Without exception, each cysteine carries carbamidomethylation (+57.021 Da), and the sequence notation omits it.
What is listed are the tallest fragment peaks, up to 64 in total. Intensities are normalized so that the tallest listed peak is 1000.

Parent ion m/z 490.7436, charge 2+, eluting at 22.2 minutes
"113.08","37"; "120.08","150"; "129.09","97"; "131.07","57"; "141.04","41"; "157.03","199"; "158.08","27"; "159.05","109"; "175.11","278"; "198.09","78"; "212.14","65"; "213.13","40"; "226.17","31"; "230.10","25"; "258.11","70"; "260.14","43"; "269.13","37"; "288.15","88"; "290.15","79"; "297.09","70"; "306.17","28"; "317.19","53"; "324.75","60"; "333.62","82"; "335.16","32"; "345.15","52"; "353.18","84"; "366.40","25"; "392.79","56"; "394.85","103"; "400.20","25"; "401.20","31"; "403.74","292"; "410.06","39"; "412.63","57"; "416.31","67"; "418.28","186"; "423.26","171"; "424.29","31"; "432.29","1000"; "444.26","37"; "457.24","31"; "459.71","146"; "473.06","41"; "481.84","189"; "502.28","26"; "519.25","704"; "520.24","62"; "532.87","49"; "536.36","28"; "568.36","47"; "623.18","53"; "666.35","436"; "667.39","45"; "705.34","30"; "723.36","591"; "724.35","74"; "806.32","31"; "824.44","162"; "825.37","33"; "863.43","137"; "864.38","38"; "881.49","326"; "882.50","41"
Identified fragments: 175.11 [y1 +R], 290.15 [y2 +D], 418.28 [y3 +Q], 519.25 [y4 +T], 260.14 [y4²⁺], 666.35 [y5 +F], 333.62 [y5²⁺], 723.36 [y6 +G], 824.44 [y7 +T], 881.49 [y8 +G], 157.03 [b2 +VG], 258.11 [b3 +T], 400.20 [y3-H2O], 401.20 [y3-NH3], 502.28 [y4-NH3], 705.34 [y6-H2O], 353.18 [y6-H2O²⁺], 403.74 [y7-H2O²⁺], 863.43 [y8-H2O], 432.29 [y8-H2O²⁺], 297.09 [b4-H2O], 444.26 [b5-H2O], 129.09 [a2], 230.10 [a3], 481.84 [precursor-H2O²⁺], 120.08 [imm. F], 520.24 [y4 13C], 667.39 [y5 13C], 724.35 [y6 13C], 825.37 [y7 13C], 882.50 [y8 13C]
Likeliest peptide: VGTGFTQDR
Estimated confidence: very high
Chemical formula: C41H65N13O15 | Explained intensity: 75% | Protein match: DNA ligase (ATP) (ligD, A0ABU5LUX2) | Observed mass: 979.473 Da | Order taken from the database: none

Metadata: Species listed for the study: Rhizobium sp. Leaf68 and Sphingomonas sp. Leaf257. The digesting enzyme was trypsin. Spectra were recorded on Orbitrap Fusion using HCD fragmentation. The fragment scans are low resolution (about ±0.5 m/z).